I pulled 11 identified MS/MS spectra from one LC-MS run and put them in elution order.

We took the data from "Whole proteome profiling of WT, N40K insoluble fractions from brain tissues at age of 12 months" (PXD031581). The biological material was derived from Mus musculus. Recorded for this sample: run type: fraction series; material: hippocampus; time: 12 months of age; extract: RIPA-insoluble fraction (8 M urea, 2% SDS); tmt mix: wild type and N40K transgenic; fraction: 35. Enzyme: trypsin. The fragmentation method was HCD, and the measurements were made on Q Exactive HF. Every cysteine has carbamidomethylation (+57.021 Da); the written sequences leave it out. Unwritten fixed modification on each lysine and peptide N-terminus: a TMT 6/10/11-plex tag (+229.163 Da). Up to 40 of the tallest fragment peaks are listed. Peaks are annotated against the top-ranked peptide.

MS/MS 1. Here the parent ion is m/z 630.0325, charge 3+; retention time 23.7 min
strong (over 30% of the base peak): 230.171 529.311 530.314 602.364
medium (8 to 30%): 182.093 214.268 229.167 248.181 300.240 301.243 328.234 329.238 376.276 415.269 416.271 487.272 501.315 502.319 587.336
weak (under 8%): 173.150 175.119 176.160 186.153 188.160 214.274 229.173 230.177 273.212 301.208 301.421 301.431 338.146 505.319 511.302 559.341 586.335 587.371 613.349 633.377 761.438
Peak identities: y1 at 376.276 | y2 at 505.319 | y4 at 633.377 | y5 at 761.438 | b1 at 301.208 | b3 at 487.272 | a1 at 273.212 | cleaved tag at 230.171
Possible peptides:
* AADKPADQGAEK [90%]
Chemical formula: C73[13C]12H141N18[15N]3O26; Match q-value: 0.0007; Species: Mus musculus

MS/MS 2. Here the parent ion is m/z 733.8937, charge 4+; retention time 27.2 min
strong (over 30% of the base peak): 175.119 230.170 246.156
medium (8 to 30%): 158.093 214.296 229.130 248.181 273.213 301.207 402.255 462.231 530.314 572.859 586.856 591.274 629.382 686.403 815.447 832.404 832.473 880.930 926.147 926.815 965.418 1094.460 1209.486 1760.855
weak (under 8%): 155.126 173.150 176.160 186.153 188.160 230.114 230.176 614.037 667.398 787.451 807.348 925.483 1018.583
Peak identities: y1 at 175.119 | y2 at 246.156 | y4 at 462.231 | y5 at 591.274 | y7 at 807.348 | y9 at 965.418 | y10 at 1094.460 | y11 at 1209.486 | y13^2+ at 832.404 | y14 at 1760.855 | y14^2+ at 880.930 | b1 at 301.207 | b2 at 402.255 | b3 at 530.314 | b4 at 629.382 | b5 at 686.403 | b6 at 815.447 | b7^2+ at 586.856 | y1-NH3 at 158.093 | y2-NH3 at 229.130 | a1 at 273.213 | a6 at 787.451 | int TQ at 230.114 | int PPKD at 667.398 | cleaved tag at 230.170
Possible peptides:
* ATQVGEKPPKDESASEESEAR [99%]
Chemical formula: C115[13C]12H209N30[15N]3O45; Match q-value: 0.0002; Species: Mus musculus

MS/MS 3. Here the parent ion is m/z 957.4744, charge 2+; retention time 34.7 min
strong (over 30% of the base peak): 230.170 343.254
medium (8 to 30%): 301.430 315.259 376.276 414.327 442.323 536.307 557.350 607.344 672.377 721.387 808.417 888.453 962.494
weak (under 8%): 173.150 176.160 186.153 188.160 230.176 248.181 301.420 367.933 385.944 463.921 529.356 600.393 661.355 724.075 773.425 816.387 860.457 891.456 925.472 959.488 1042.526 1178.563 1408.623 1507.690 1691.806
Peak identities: y1 at 376.276 | y2 at 536.307 | y3 at 607.344 | y4 at 721.387 | y5 at 808.417 | b1 at 343.254 | b2 at 442.323 | b3 at 557.350 | b4 at 672.377 | b5 at 773.425 | b6 at 888.453 | b7 at 959.488 | y6-CH4SO at 891.456 | y7-CH4SO at 962.494 | y9-CH4SO at 1178.563 | y11-CH4SO at 1408.623 | y12-CH4SO at 1507.690 | b8-CH4SO at 1042.526 | a1 at 315.259 | a2 at 414.327 | a3 at 529.356 | a6 at 860.457 | precursor-CH4SO^2+ at 925.472 | cleaved tag at 230.170
Possible peptides:
* LVDDTDAM[+15.9949]SNACK [99%]
Chemical formula: C72[13C]8H134N18[15N]2O29S2; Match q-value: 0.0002; Species: Mus musculus

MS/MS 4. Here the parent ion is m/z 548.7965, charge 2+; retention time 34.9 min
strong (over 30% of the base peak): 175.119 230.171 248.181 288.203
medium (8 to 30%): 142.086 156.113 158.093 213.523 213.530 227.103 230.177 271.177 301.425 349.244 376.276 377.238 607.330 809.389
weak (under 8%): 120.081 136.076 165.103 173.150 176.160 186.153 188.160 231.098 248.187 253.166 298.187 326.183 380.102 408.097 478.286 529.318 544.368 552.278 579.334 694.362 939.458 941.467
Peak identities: y1 at 175.119 | y2 at 288.203 | b1 at 377.238 | b2 at 478.286 | b3 at 607.330 | b4 at 694.362 | b5 at 809.389 | y1-NH3 at 158.093 | y2-NH3 at 271.177 | a1 at 349.244 | a3 at 579.334 | int TE at 231.098 | Imm-F at 120.081 | cleaved tag at 230.171
Possible peptides:
* FTESDLR [99%]
Chemical formula: C45[13C]4H78N11[15N]O16; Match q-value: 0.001; Species: Mus musculus

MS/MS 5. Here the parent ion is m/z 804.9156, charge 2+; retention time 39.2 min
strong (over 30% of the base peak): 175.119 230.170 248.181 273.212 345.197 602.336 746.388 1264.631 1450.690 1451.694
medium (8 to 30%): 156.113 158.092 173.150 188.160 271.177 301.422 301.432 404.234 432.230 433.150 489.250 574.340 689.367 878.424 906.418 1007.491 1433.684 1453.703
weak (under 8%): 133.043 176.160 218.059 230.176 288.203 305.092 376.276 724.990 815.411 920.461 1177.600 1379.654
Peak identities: y1 at 175.119 | y2 at 288.203 | y8 at 920.461 | y9 at 1007.491 | y11 at 1177.600 | y12 at 1264.631 | b1 at 345.197 | b2 at 432.230 | b3 at 489.250 | b4 at 602.336 | b5 at 689.367 | b6 at 746.388 | b7 at 906.418 | y1-NH3 at 158.092 | y2-NH3 at 271.177 | a2 at 404.234 | a4 at 574.340 | a7 at 878.424 | int GC at 218.059 | int SGC at 305.092 | int SGCQ at 433.150 | Imm-C(cam) at 133.043 | cleaved tag at 230.170
Possible peptides:
* DSGLSGCQSSLLR [99%]
Chemical formula: C62[13C]4H114N19[15N]O24S; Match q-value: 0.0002; Species: Mus musculus

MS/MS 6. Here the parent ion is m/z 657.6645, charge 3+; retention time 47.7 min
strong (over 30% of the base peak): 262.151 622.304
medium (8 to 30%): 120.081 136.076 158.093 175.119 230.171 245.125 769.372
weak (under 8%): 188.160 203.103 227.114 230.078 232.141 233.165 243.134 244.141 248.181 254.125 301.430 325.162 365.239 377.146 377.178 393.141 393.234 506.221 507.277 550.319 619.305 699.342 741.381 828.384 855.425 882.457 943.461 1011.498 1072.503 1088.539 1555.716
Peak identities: y1 at 175.119 | y2 at 262.151 | y3 at 377.178 | y4 at 506.221 | y5 at 619.305 | b1 at 393.234 | b2 at 507.277 | b3 at 622.304 | b4 at 769.372 | b5 at 882.457 | b6 at 1011.498 | b12^2+ at 855.425 | y1-NH3 at 158.093 | y2-H2O at 244.141 | y2-NH3 at 245.125 | y8-NH3 at 943.461 | y9-NH3 at 1072.503 | a1 at 365.239 | a4 at 741.381 | int ND at 230.078 | int IE at 243.134 | int NDF at 377.146 | Imm-F at 120.081 | Imm-Y at 136.076 | cleaved tag at 230.171
Possible peptides:
* YNDFIEANRIEDSR [99%]
Chemical formula: C82[13C]4H132N23[15N]O29; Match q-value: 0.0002; Species: Mus musculus

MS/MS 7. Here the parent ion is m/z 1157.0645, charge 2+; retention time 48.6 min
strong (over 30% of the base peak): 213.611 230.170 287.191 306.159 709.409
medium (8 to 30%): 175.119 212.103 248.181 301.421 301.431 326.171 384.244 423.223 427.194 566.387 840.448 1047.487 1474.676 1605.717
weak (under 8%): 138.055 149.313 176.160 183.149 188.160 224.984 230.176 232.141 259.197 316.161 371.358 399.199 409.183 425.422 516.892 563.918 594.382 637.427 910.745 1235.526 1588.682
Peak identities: y1 at 175.119 | y2 at 306.159 | y9 at 1047.487 | b1 at 287.191 | b2 at 384.244 | b4 at 594.382 | b5 at 709.409 | b6 at 840.448 | a1 at 259.197 | a4 at 566.387 | int PID at 326.171 | int PPID at 423.223 | int PNSQ at 427.194 | cleaved tag at 230.170
Possible peptides:
* GPPIDMPNSQPNSQSVEMR [90%]
Chemical formula: C93[13C]4H158N27[15N]O33S2; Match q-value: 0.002

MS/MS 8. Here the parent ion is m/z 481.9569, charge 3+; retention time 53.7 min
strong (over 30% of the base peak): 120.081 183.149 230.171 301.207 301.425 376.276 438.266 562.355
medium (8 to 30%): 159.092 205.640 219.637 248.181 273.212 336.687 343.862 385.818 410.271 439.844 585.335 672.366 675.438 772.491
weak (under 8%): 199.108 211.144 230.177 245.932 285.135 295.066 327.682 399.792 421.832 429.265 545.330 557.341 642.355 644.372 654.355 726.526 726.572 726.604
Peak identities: y1 at 376.276 | y2 at 562.355 | y3 at 675.438 | y4 at 772.491 | b1 at 301.207 | b2 at 438.266 | b2^2+ at 219.637 | b3 at 585.335 | b4 at 672.366 | b4^2+ at 336.687 | y2-NH3 at 545.330 | b4-H2O at 654.355 | b4-H2O^2+ at 327.682 | a1 at 273.212 | a2 at 410.271 | a3 at 557.341 | a4 at 644.372 | int PI-CO at 183.149 | int PI at 211.144 | int HF at 285.135 | Imm-F at 120.081 | Imm-W at 159.092 | cleaved tag at 230.171
Possible peptides:
* AHFSPIWK [99%]
Chemical formula: C65[13C]8H108N14[15N]2O14; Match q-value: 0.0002; Species: Mus musculus

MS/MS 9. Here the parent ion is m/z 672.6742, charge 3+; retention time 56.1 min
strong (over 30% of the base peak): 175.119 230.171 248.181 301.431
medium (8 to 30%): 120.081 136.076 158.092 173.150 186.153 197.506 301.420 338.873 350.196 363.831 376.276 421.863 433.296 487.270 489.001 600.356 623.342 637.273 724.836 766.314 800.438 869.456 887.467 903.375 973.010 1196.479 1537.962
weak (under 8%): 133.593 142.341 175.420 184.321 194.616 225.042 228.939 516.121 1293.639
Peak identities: y1 at 175.119 | y6 at 637.273 | y7 at 766.314 | y8 at 903.375 | b2 at 487.270 | b3 at 600.356 | b5 at 800.438 | b6 at 887.467 | y1-NH3 at 158.092 | b6-H2O at 869.456 | cleaved tag at 230.171
Possible peptides:
* EQLAESILHEGSTGCR [99%]
Chemical formula: C80[13C]4H139N24[15N]O30S; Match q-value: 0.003; Species: Mus musculus

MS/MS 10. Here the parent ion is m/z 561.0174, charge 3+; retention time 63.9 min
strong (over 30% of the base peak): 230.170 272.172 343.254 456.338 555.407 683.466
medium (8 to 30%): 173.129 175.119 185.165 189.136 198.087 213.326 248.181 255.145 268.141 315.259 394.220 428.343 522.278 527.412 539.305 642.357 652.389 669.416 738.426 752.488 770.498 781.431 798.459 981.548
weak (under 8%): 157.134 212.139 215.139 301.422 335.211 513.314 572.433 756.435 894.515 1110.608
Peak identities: y1 at 175.119 | y2 at 272.172 | y5 at 669.416 | y5^2+ at 335.211 | y6 at 798.459 | b1 at 343.254 | b2 at 456.338 | b3 at 555.407 | b4 at 683.466 | b5 at 770.498 | y2-NH3 at 255.145 | y4-NH3 at 539.305 | y5-NH3 at 652.389 | y6-NH3 at 781.431 | y7-NH3 at 894.515 | y8-NH3 at 981.548 | b5-H2O at 752.488 | a1 at 315.259 | a2 at 428.343 | a3 at 527.412 | cleaved tag at 230.170
Possible peptides:
* LLVQSIELQRPR [99%]
Chemical formula: C72[13C]4H134N21[15N]O20; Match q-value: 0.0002

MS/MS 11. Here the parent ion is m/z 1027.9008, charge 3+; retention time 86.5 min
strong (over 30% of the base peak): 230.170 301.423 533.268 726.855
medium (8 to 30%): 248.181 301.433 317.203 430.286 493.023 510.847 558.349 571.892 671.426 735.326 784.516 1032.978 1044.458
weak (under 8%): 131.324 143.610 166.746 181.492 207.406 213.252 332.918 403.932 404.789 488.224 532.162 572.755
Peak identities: y5 at 533.268 | y7 at 735.326 | y10 at 1044.458 | b1 at 317.203 | b2 at 430.286 | b3 at 558.349 | b4 at 671.426 | b5 at 784.516 | cleaved tag at 230.170
Possible peptides:
* SLQLLKPSNLSSLTPPPDSDSSPSR [90%]
Chemical formula: C128[13C]8H227N33[15N]2O45; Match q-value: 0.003